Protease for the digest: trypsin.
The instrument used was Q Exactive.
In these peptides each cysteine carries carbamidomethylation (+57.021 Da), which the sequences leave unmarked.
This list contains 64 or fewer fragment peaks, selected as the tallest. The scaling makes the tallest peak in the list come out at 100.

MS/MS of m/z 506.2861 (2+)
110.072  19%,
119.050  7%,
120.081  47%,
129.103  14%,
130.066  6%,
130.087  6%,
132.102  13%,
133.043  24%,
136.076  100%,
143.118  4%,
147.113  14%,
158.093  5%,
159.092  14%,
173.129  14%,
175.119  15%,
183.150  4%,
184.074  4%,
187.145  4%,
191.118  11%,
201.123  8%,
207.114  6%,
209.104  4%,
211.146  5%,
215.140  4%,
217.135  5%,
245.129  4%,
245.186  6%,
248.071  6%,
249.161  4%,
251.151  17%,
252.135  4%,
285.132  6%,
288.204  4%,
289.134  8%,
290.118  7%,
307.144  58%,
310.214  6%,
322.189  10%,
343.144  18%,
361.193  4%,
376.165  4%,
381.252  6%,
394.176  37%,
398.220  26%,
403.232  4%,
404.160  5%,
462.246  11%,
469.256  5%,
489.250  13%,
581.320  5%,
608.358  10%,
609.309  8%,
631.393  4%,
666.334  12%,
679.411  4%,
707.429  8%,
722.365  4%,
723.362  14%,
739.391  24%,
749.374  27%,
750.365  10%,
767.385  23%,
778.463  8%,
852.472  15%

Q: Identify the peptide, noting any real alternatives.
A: RTFGFGTIL (0.99)

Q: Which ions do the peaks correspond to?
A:
ion	m/z
imm(F)	120.081
y1	132.102
y2	245.186
b4	462.246
a5	581.320
b5	609.309
b6	666.334
a7	739.391
b7-H2O	749.374
b7	767.385

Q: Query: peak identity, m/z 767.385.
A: That's b7 at m/z 767.385, in other words the first 7 residues (RTFGFGT), charge 1+.